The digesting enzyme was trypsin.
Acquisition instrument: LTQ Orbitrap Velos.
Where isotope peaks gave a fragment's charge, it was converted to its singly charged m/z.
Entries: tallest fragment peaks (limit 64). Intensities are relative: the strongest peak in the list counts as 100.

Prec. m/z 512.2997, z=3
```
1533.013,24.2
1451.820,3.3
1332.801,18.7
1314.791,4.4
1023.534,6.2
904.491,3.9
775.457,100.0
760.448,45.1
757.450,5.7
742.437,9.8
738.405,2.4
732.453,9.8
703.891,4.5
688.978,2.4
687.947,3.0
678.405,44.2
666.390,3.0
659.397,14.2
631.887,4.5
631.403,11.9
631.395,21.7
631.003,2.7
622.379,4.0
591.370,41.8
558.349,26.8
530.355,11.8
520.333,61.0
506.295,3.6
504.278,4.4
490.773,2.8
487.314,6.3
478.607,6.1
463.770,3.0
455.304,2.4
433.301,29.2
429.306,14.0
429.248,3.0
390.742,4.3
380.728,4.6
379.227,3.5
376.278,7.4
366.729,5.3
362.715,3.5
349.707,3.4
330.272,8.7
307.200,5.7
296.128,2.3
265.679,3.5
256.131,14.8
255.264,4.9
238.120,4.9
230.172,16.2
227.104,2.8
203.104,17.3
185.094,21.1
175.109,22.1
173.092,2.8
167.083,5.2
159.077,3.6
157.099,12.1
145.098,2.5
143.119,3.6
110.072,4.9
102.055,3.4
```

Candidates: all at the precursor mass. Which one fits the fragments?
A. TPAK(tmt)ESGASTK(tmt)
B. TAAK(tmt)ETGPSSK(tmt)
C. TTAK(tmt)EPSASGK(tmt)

C, TTAK(tmt)EPSASGK(tmt). b and y ion matches: 1 for A, 2 for B and 13 for C.

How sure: 99%
What each peak is: 102.055 immonium E; 145.098 TA-CO internal; 159.077 SA internal; 173.092 TA internal; 175.109 a2; 185.094 b2-H2O; 203.104 b2; 227.104 EP internal; 230.172 whole tag; 256.131 b3-H2O; 307.200 b4-H2O(2+); 376.278 y1; 379.227 y6-H2O(2+); 380.728 b5(2+); 429.248 b6(2+); 429.306 AK(tmt) internal; 433.301 y2; 463.770 b7-H2O(2+); 487.314 K(tmt)E internal; 506.295 precursor-H2O(3+); 520.333 y3; 530.355 TAK(tmt) internal; 558.349 AK(tmt)E internal; 591.370 y4; 622.379 y8-H2O(2+); 631.395 b4; 659.397 TAK(tmt)E internal; 678.405 y5; 732.453 a5; 742.437 b5-H2O; 757.450 y6-H2O; 760.448 b5; 775.457 y6; 904.491 y7; 1314.791 y9-H2O; 1332.801 y9